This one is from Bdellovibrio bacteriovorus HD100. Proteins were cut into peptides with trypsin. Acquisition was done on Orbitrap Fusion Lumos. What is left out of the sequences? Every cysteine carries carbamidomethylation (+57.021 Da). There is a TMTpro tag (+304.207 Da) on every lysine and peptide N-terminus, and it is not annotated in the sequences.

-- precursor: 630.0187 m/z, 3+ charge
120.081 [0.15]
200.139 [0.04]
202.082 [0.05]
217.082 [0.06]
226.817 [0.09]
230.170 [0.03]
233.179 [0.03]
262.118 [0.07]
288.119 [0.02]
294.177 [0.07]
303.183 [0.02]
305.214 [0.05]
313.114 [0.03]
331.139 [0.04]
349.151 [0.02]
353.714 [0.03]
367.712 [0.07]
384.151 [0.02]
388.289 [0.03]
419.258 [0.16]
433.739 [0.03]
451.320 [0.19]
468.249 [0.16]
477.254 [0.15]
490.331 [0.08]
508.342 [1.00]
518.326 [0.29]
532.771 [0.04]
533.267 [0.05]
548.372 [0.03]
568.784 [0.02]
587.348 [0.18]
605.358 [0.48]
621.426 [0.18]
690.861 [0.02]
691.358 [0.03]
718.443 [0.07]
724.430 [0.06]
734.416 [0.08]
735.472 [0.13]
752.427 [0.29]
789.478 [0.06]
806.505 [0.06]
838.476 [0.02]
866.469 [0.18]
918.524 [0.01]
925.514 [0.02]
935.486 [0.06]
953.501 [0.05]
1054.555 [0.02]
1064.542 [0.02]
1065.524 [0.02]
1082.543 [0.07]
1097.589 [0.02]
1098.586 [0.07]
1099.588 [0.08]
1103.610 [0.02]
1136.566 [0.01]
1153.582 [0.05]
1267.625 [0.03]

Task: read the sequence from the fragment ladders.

Precursor: m/z 630.0187; charge: 3+; neutral mass: 1887.034 Da.

Reading the y ions from the C-terminus, with water plus a proton (19.018) as the start:
y1 451.320: +432.302 = K(+304.21)
y2 508.342: +57.022 = G
y3 621.426: +113.084 = L/I
y4 735.472: +114.046 = N
y5 806.505: +71.033 = A
The whole peptide (MH+) lies 1081.54 above the last y ion, matching an unassigned stretch

b series, reading in from the N-terminus, initial value a proton (1.007):
b1 419.258: +418.251 = N with the terminal +304.21
b2 518.326: +99.068 = V
b3 605.358: +87.032 = S
b4 752.427: +147.069 = F
b5 866.469: +114.042 = N
b6 953.501: +87.032 = S
b7 1082.543: +129.042 = E
b8 1153.582: +71.039 = A
b9 1267.625: +114.043 = N
From the final b ion to the full peptide (MH+, water subtracted): 602.41 = an unassigned stretch

The match is the peptide NVSFNSEANLGK. Its calculated mass is 1887.035 Da. Caveat: nothing in these steps tells L from I.

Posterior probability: 99%
Fragment matches:
mz,ion
120.081,Imm-F
202.082,internal NS
217.082,internal SE
262.118,internal FN
288.119,internal SEA
305.214,tag ion
331.139,internal SFN-18
349.151,internal SFN
419.258,b1
451.320,y1
490.331,a2
508.342,y2
518.326,b2
587.348,b3-18
605.358,b3
621.426,y3
718.443,y4-17
724.430,a4
734.416,b4-18
735.472,y4
752.427,b4
789.478,y5-17
806.505,y5
838.476,a5
866.469,b5
918.524,y6-17
935.486,b6-18
953.501,b6
1054.555,a7
1064.542,b7-18
1065.524,b7-17
1082.543,b7
1153.582,b8
1267.625,b9